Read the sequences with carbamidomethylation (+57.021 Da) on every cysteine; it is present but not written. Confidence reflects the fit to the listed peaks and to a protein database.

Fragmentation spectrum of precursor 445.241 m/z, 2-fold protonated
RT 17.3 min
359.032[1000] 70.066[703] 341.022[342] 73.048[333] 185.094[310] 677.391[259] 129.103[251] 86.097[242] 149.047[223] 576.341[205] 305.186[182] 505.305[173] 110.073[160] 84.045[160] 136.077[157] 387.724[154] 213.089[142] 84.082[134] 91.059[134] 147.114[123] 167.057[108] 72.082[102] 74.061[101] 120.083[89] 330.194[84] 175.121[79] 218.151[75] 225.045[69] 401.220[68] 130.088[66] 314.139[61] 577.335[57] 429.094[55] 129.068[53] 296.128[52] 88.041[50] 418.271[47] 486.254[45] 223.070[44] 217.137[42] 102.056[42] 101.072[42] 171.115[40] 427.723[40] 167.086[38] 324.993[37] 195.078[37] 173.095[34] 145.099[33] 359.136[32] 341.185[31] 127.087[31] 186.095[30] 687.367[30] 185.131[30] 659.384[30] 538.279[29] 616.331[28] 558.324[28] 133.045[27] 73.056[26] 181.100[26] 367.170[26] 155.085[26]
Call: DPTASISAK
How sure: 99%
Alternatives: none close
Intensity explained: 48%
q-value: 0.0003
Protein: Non-selective voltage-gated ion channel VDAC2 (VDAC2, P45880)
Taxon: Homo sapiens
Observed mass: 888.467 Da
Cleavage: one end was not made by the enzyme
Matched peaks: 147.114 [y1] | 218.151 [y2] | 305.186 [y3] | 418.271 [y4] | 505.305 [y5] | 576.341 [y6] | 677.391 [y7] | 387.724 [y8^2] | 213.089 [b2] | 314.139 [b3] | 129.103 [y1-18] | 130.088 [y1-17] | 659.384 [y7-18] | 330.194 [y7-18^2] | 195.078 [b2-18] | 296.128 [b3-18] | 367.170 [b4-18] | 88.041 [a1] | 185.094 [a2] | 145.099 [int. TA-28] | 155.085 [int. TA-18] | 173.095 [int. TA] | 70.066 [P immonium] | 74.061 [T immonium] | 84.082 [K-17 immonium] | 86.097 [L/I immonium]

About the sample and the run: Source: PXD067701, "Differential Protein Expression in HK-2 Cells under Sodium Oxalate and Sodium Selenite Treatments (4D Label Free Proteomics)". Organism: Homo sapiens. Human proximal tubular HK-2 cells were exposed to sodium oxalate (with sodium selenite also studied) to investigate oxalate-induced injury and ferroptosis by label-free proteomics. These runs hold untreated HK-2 cells and sodium oxalate-treated cells, three replicates each. Digest: trypsin. Instrument used: Q Exactive. Fragmentation used: HCD.